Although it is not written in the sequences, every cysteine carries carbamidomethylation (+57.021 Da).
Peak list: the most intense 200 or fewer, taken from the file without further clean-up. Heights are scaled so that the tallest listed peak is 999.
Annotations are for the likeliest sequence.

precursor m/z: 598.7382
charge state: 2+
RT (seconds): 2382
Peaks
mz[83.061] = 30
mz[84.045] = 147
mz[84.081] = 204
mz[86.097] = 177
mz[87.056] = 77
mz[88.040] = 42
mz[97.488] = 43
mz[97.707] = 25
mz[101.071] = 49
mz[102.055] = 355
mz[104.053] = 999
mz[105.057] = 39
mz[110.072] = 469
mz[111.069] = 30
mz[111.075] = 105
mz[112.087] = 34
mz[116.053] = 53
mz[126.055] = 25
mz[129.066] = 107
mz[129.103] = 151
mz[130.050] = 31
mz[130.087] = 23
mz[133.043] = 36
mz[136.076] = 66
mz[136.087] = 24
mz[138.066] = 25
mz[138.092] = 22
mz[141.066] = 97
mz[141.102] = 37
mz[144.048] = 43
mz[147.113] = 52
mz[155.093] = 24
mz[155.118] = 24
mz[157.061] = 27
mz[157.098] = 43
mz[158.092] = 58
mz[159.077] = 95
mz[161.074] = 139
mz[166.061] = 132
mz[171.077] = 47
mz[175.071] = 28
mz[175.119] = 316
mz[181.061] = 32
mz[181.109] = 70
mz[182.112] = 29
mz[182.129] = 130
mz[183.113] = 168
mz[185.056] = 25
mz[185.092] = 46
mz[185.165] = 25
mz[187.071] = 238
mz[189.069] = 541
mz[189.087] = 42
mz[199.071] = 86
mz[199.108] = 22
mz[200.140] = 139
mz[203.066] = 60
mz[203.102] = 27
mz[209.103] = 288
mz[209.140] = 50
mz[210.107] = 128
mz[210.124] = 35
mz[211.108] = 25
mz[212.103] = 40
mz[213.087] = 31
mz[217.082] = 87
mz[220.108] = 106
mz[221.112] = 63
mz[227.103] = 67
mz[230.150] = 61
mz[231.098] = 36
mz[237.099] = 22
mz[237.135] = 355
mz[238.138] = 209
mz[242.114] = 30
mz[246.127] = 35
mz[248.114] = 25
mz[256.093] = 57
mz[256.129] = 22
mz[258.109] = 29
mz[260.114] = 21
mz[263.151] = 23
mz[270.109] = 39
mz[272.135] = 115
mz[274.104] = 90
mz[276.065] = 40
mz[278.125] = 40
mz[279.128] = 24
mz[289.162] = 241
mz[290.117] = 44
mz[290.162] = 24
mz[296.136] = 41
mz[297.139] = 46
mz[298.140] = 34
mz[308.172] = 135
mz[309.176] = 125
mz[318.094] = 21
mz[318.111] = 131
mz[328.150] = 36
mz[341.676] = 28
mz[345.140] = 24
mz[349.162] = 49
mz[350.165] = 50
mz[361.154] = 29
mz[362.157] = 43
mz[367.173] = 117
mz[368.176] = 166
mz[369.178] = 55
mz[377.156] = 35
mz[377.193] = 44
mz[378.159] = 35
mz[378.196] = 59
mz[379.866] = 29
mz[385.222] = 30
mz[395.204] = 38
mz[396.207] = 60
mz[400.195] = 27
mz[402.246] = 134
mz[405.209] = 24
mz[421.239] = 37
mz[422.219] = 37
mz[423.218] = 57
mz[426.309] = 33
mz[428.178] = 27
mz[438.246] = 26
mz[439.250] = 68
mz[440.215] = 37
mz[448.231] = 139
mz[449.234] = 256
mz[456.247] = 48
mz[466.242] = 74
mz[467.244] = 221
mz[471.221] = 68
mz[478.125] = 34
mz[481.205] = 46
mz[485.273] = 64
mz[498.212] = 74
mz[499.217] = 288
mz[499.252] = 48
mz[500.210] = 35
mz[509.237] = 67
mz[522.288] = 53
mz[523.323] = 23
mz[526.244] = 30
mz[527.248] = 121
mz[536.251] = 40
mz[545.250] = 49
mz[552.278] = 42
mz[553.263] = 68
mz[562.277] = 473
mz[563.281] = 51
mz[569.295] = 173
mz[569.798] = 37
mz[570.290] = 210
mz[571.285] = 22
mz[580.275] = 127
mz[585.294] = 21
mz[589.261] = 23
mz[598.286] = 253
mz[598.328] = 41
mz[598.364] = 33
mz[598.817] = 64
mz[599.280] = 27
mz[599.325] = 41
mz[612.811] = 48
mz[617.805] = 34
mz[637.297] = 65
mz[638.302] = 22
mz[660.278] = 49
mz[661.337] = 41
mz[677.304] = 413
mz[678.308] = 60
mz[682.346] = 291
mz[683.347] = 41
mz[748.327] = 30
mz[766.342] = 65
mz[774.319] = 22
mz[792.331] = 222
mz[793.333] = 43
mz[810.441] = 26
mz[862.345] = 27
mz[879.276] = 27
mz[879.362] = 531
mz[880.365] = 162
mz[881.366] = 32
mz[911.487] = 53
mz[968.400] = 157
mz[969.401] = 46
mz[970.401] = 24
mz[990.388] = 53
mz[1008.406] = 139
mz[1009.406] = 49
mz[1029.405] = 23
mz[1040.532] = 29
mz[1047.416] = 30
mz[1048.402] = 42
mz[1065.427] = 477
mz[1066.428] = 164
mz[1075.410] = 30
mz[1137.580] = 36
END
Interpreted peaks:
m/z 84.05: Imm-E-H2O
m/z 86.10: Imm-L/I
m/z 87.06: Imm-N
m/z 88.04: Imm-D
m/z 102.06: Imm-E
m/z 104.05: Imm-M
m/z 105.06: Imm-M iso1
m/z 112.09: Imm-R-NH3
m/z 133.04: Imm-C(cam)
m/z 158.09: y1-NH3
m/z 161.07: a2
m/z 175.12: y1
m/z 189.07: b2
m/z 256.09: int GES-H2O
m/z 272.14: y2-NH3
m/z 274.10: int GES
m/z 289.16: y2
m/z 290.12: a3
m/z 318.09: int SDD
m/z 318.11: b3
m/z 385.22: y3-NH3
m/z 402.25: y3
m/z 478.13: int SDDC
m/z 545.25: y4-NH3
m/z 562.28: y4
m/z 563.28: y4 iso1
m/z 660.28: y5-NH3
m/z 677.30: y5
m/z 678.31: y5 iso1
m/z 774.32: y6-H2O
m/z 792.33: y6
m/z 793.33: y6 iso1
m/z 879.36: y7
m/z 880.37: y7 iso1
m/z 881.37: y7 iso2
m/z 990.39: y8-H2O
m/z 1008.41: y8
m/z 1009.41: y8 iso1
m/z 1047.42: y9-H2O
m/z 1048.40: y9-NH3
m/z 1065.43: y9
m/z 1066.43: y9 iso1
Peptide: MGESDDCINR
Chance of being right: 0.99
Alternatives: -
Bond coverage: 9 of 9
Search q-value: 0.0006
Neutral mass: 1195.462 Da
Order not fixed by the main ion series: none

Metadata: Recorded for this sample: organism: Pleuromamma xiphias; material: whole body (single copepod); setting: open ocean, subtropical Atlantic, plankton tow. The protein sample was treated with trypsin for digestion. Which instrument and fragmentation? Q Exactive and HCD.